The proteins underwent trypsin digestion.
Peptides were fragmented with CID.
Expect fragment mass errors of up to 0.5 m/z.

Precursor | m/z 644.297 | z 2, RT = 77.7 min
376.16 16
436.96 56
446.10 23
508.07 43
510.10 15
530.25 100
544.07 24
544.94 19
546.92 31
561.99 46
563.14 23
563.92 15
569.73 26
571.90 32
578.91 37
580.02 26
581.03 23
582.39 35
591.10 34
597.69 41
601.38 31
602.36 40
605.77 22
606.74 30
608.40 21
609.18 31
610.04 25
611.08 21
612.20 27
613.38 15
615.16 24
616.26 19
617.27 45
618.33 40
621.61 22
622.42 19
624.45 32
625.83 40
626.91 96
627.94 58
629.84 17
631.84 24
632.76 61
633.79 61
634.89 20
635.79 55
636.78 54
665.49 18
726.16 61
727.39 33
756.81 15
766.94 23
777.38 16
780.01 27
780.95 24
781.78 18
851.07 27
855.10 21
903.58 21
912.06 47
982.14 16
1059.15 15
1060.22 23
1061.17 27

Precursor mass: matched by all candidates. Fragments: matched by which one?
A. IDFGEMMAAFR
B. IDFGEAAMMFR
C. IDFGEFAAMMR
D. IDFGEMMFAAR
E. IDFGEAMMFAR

Pick C, IDFGEFAAMMR. How many b and y ions does each candidate match? 7 for A, 8 for B, 13 for C, 7 for D and 8 for E.

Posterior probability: 99%
Peaks accounted for: 436.96 [y3] | 508.07 [y4] | 530.25 [y9++] | 544.07 [b5-H2O] | 561.99 [b5] | 563.14 [b5 isotope] | 578.91 [y5] | 726.16 [y6] | 780.01 [b7] | 851.07 [b8] | 855.10 [y7] | 912.06 [y8] | 982.14 [b9] | 1059.15 [y9]